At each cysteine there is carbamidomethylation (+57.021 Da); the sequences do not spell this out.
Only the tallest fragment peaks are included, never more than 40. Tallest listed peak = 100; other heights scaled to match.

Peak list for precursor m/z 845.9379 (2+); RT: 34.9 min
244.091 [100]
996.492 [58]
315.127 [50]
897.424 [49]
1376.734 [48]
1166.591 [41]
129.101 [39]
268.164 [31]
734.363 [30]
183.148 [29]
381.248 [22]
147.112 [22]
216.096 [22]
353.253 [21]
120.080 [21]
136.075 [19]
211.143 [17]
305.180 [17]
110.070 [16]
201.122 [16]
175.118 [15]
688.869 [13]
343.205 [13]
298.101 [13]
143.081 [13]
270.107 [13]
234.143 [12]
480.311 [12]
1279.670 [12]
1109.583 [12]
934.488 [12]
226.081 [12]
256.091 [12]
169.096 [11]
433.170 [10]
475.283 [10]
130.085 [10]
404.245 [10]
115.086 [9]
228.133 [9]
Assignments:
y1 +K	147.112
y2 +S	234.143
y3 +A	305.180
y4 +V	404.245
y5 +A	475.283
y8 +GSD	734.363
y9 +Y	897.424
y10 +V	996.492
y11 +I	1109.583
y12 +G	1166.591
y13 +L	1279.670
y14 +P	1376.734
y14^2	688.869
b2 +NE	244.091
b3 +A	315.127
y1-18	129.101
y1-17	130.085
b2-18	226.081
b3-17	298.101
a2	216.096
int. AP	169.096
int. PL-28	183.148
int. PL	211.143
int. PLG	268.164
int. PLGI	381.248
int. PLGIV	480.311
immonium Y	136.075
Peptide call: NEAPLGIVYGSDAVASK
Certainty: firm
Not ruled out: none found
Modified residues: none
Theoretical neutral mass: 1689.8574 Da
Intensity explained: 80%
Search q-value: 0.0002

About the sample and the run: Recorded for this sample: organism: human gut metagenome; material: feces (ex vivo cultured gut microbiota). The sample was digested using trypsin. The peptide ions were fragmented by HCD; the mass spectrometer was Orbitrap Exploris 480.